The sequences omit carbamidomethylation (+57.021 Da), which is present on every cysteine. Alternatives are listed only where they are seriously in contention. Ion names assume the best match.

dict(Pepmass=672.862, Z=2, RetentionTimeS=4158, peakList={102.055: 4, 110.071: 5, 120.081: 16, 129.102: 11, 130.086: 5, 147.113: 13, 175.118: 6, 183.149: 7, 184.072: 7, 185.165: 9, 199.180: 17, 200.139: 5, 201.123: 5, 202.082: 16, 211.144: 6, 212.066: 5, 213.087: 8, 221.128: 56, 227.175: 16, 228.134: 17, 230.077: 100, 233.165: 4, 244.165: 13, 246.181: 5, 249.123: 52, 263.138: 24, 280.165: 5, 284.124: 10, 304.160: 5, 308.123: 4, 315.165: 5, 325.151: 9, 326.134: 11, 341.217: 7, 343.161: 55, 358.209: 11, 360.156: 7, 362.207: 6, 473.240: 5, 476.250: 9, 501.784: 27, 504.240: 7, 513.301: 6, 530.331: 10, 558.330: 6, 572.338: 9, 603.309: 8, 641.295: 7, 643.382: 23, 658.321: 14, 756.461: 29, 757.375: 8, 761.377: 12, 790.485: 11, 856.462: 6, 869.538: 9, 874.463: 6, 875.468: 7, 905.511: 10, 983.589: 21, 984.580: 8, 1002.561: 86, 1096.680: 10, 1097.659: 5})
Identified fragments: y1 147.113, y2 246.181, y5 530.331, y7 790.485, y8 905.511, y9 1002.561, y9++ 501.784, y10++ 558.330, b2 230.077, b3 343.161, y1-H2O 129.102, y1-NH3 130.086, y5-NH3 513.301, b2-H2O 212.066, b3-H2O 325.151, b3-NH3 326.134, a2 202.082, a3 315.165, LP-CO internal 183.149, IN-CO internal 200.139, LP internal 211.144, PD internal 213.087, IN internal 228.134, PDF internal 360.156, LPDF internal 473.240, PDFINA internal 658.321, imm. F 120.081
Peptide call: NDLPDFINAVVK
Reliability: 99%
Mods: none
Chemical formula: C61H97N15O19
Monoisotopic mass: 1343.7085 Da
Matched intensity: 51%
Bonds covered: 7 of 11
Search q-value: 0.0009
Protein match: Uncharacterized protein (PSYICH_LOCUS3231, A0A9P0CLP0)
Measured neutral mass: 1343.709 Da
Residues whose order the peaks leave open: N1-D2, F6-I7, N8-V10

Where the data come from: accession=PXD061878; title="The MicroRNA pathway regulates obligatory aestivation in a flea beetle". Species: Psylliodes chrysocephalus. Sample conditions: material: whole body, adult females (pool of 4). Digested with trypsin. Instrument: Q Exactive; fragmentation: HCD.